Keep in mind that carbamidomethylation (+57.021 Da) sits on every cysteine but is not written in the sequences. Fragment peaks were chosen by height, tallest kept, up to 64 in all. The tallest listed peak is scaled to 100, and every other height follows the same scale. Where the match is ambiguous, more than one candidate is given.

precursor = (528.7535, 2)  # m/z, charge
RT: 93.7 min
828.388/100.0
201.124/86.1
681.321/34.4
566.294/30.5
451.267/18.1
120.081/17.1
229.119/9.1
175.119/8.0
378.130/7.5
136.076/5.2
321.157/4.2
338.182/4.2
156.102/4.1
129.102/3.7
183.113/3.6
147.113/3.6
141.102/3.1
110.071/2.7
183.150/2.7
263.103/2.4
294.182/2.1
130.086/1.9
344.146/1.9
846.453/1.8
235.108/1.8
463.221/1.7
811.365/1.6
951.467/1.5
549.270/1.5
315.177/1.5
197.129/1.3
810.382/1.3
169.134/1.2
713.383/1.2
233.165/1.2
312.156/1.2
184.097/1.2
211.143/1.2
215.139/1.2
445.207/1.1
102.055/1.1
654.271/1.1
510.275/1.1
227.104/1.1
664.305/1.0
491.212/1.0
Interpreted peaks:
120.08 imm F
136.08 imm Y
175.12 y1
201.12 a2
229.12 b2
235.11 int. FD-CO
263.10 int. FD
321.16 y2-NH3
338.18 y2
344.15 int. DDL
378.13 int. FDD
451.27 y3
463.22 a4
491.21 b4
549.27 y4-NH3
566.29 y4
681.32 y5
810.38 y6-H2O
811.37 y6-NH3
828.39 y6
Putative peptide: DIFDDLYR
ID confidence: 99%
Modifications: none
Chemical formula: C48H69N11O16
Calculated monoisotopic mass: 1055.4924 Da
Precursor error: +0.1 ppm
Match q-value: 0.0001
Neutral mass: 1055.492 Da
Order not fixed by the main ion series: D1-I2

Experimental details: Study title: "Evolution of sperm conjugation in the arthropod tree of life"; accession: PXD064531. The proteins underwent trypsin digestion. The instrument in this experiment was Orbitrap Fusion Lumos.